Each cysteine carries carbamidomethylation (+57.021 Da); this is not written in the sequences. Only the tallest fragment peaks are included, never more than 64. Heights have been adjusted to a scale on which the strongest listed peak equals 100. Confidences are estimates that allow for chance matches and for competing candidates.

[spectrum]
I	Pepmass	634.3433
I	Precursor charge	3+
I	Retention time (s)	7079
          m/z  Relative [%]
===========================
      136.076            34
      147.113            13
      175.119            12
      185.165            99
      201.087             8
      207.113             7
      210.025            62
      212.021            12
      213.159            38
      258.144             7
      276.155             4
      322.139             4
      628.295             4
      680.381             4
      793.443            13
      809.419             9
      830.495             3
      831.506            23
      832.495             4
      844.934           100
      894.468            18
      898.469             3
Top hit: IVAEQ[+0.9840]LGVKEEEVTVEK
ID confidence: 0.85
Modifications: deamidation on Q5
Chemical formula: C83H141N19O31
Calculated monoisotopic mass: 1900.0041 Da
Matched intensity: 65%
From protein: Acyl carrier protein (acpP, Q88LL5)
Residues: 11-27
Organism: Pseudomonas putida
Measured neutral mass: 1900.008 Da
Order taken from the database: E4-Q5, L6-V15
Explained peaks: 844.934 (y15++), 185.165 (a2+), 213.159 (b2+), 894.468 (y16++), 147.113 (y1+), 793.443 (b8-H2O+), 809.419 (y14++), 201.087 (internal AE), 258.144 (y2-H2O+), 276.155 (y2+), 680.381 (y12++)

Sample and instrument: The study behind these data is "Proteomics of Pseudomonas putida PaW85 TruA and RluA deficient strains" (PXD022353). Sample: Pseudomonas putida KT2440. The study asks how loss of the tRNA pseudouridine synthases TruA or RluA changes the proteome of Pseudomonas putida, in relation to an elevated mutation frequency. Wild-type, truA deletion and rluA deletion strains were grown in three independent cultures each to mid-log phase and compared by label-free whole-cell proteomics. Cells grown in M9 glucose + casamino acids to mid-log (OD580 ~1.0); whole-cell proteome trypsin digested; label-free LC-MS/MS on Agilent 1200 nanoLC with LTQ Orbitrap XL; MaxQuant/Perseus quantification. Sample conditions: strain: PaW85 (KT2440 isogenic); material: whole cells; genotype: truA deletion; medium: M9 glucose + casamino acids; time: mid-log phase. Protease used: trypsin. Mass spectrometer: LTQ Orbitrap XL.